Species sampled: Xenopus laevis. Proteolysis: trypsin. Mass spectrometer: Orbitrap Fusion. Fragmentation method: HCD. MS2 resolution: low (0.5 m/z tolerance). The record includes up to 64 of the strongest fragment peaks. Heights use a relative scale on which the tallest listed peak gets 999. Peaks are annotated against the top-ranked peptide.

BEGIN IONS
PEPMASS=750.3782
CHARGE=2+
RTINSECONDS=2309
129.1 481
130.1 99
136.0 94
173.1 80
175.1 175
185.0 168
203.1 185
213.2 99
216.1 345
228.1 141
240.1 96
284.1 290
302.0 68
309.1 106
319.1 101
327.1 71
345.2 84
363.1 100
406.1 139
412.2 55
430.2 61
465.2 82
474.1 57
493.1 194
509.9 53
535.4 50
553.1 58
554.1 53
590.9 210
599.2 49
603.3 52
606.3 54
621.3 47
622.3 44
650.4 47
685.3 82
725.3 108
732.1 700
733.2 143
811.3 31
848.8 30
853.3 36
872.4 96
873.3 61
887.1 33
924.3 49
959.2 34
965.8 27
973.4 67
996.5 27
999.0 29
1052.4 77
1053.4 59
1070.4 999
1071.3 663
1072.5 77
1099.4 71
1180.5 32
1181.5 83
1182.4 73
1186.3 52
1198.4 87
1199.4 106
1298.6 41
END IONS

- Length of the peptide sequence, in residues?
  13 amino acid residues.

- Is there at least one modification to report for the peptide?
  Nope.

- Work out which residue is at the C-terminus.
  R, that is, arginine.

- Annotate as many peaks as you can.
    553.1 y4
  725.3 y6
  363.1 y6++
  872.4 y7
  973.4 y8
  1070.4 y9
  1198.4 y10
  203.1 b2
  430.2 b4
  606.3 y5-H2O
  1052.4 y9-H2O
  1180.5 y10-H2O
  1181.5 y10-NH3
  590.9 y10-H2O++
  185.0 b2-H2O
  284.1 b3-H2O
  412.2 b4-H2O
  175.1 y1 or a2
  136.0 imm. Y
  873.3 y7 isotope
  1071.3 y9 isotope
  1182.4 y10-NH3 isotope

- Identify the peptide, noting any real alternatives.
  TTVQPTFTASQYR, 99%

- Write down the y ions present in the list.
  y4, y6, y7, y8, y9 and y10.

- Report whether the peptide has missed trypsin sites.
  None.